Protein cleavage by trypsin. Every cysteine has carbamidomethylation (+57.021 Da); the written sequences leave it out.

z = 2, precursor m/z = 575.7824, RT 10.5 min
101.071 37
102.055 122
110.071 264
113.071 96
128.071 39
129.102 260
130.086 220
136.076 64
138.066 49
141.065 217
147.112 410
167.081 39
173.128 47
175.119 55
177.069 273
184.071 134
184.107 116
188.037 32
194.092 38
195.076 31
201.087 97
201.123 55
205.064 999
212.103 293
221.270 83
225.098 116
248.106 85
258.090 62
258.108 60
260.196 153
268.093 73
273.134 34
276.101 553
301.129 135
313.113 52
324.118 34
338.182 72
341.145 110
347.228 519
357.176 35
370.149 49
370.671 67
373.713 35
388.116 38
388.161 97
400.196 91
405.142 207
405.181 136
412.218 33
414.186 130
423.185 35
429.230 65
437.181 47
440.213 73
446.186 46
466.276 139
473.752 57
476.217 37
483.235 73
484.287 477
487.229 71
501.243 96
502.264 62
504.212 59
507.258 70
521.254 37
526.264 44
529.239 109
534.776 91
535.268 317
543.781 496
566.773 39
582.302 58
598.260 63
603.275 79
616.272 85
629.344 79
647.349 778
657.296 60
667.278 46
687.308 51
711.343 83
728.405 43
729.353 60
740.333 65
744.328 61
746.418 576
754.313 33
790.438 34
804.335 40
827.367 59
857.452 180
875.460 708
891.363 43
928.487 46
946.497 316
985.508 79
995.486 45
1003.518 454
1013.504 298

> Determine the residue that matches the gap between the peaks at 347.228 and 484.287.
Delta = 137.059; match: histidine (H) (residue mass 137.059).

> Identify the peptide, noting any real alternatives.
M[+15.9949]GAEVYHSLK (high, 99%)

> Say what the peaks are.
102.06 -> immonium E; 110.07 -> immonium H; 129.10 -> y1-H2O; 130.09 -> y1-NH3; 136.08 -> immonium Y; 141.07 -> b2-CH4SO; 147.11 -> y1; 173.13 -> int. SL-CO; 177.07 -> a2; 201.09 -> int. AE; 201.12 -> int. SL; 205.06 -> b2; 212.10 -> b3-CH4SO; 225.10 -> int. HS; 248.11 -> a3; 258.09 -> b3-H2O; 258.11 -> int. GAE; 260.20 -> y2; 273.13 -> int. YH-CO; 276.10 -> b3; 301.13 -> int. YH; 338.18 -> int. HSL; 341.15 -> b4-CH4SO; 347.23 -> y3; 357.18 -> int. GAEV; 370.15 -> int. YHS-H2O; 373.71 -> y6 2+; 388.16 -> int. YHS; 400.20 -> int. VYH; 405.14 -> b4; 429.23 -> y7-H2O 2+; 437.18 -> b8-H2O 2+; 440.21 -> b5-CH4SO; 446.19 -> b8 2+; 466.28 -> y4-H2O; 473.75 -> y8 2+; 476.22 -> a5; 484.29 -> y4; 487.23 -> int. VYHS; 501.24 -> int. YHSL; 502.26 -> y9 2+; 504.21 -> b5; 529.24 -> int. EVYH; 543.78 -> parent-CH4SO 2+; 566.77 -> parent-H2O 2+; 603.28 -> b6-CH4SO; 629.34 -> y5-H2O; 647.35 -> y5; 667.28 -> b6; 728.41 -> y6-H2O; 740.33 -> b7-CH4SO; 746.42 -> y6; 804.34 -> b7; 827.37 -> b8-CH4SO; 857.45 -> y7-H2O; 875.46 -> y7; 891.36 -> b8; 928.49 -> y8-H2O; 946.50 -> y8; 985.51 -> y9-H2O; 1003.52 -> y9

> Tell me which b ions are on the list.
b2, b3, b4, b5, b6, b7 and b8.